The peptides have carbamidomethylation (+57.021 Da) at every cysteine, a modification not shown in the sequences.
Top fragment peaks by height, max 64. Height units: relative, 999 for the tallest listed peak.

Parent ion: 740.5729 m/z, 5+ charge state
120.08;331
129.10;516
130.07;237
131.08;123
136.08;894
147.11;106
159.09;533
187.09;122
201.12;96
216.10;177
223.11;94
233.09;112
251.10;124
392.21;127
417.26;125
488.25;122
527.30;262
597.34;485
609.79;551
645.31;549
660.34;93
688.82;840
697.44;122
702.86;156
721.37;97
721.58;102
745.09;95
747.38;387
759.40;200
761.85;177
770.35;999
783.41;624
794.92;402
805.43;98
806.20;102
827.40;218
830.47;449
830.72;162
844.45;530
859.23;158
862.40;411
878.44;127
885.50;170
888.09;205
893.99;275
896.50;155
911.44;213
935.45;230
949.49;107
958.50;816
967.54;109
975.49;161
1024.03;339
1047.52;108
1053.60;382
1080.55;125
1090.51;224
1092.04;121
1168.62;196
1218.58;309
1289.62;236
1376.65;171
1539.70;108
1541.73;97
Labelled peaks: 147.11 y1, 417.26 y3, 660.34 y5, 747.38 y6, 862.40 y7, 975.49 y8, 488.25 y8++, 1090.51 y9, 1218.58 y11, 609.79 y11++, 1289.62 y12, 645.31 y12++, 1376.65 y13, 688.82 y13++, 1539.70 y14, 770.35 y14++, 911.44 y26+++, 597.34 b6, 783.41 b7, 392.21 b7++, 896.50 b8, 967.54 b9, 702.86 b14++, 759.40 b15++, 794.92 b16++, 844.45 b17++, 893.99 b18++, 958.50 b19++, 1024.03 b20++, 129.10 y1-H2O, 216.10 internal SQ, 223.11 internal YS-CO, 233.09 internal YS-H2O, 251.10 internal YS, 136.08 imm. Y, 159.09 imm. W
Putative IDs:
1. KGNSPLWLAAN(deam)GGHLAVVEMLYSAGADIDSQDNRK | probable, 95%
Elemental formula: C160H252N46O53S; Intensity explained: 72%; Source protein: Ankyrin repeat domain-containing protein 17 isoform X1 (LOC113496677, A0A7E5VUF2); Position in protein: 1527-1561; Organism: Trichoplusia ni; Observed mass: 3697.828 Da

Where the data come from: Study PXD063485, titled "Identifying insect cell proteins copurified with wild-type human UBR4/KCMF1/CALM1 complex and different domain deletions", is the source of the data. Species: Trichoplusia ni. The peptides come from proteins digested with trypsin. Setup: Orbitrap Exploris 480, HCD.